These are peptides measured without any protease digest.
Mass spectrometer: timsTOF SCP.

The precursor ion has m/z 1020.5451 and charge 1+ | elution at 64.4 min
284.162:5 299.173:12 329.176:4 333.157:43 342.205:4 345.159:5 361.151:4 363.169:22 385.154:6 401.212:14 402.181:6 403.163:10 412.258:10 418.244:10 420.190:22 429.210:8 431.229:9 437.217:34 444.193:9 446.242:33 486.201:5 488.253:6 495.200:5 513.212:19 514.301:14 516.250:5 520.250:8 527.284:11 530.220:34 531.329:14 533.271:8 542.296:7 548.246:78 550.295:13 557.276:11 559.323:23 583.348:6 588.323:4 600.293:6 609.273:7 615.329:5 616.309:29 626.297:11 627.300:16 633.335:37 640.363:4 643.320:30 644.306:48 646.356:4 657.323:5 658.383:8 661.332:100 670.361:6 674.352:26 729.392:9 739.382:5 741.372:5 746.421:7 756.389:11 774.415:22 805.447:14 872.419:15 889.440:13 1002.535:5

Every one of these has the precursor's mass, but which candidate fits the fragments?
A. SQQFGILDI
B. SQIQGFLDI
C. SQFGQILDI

C, i.e. SQFGQILDI. How many b and y ions match? 5 for A, 5 for B and 8 for C.

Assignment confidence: high, 99%
Fragment annotation:
  658.383 y6
  805.447 y7
  363.169 b3
  420.190 b4
  548.246 b5
  661.332 b6
  774.415 b7
  889.440 b8
  342.205 y3-H2O
  583.348 y5-H2O
  640.363 y6-H2O
  402.181 b4-H2O
  403.163 b4-NH3
  643.320 b6-H2O
  644.306 b6-NH3
  872.419 b8-NH3
  520.250 a5
  633.335 a6
  746.421 a7
  1002.535 parent-H2O
  299.173 internal GQI
  333.157 internal QFG
  412.258 internal GQIL
  446.242 internal FGQI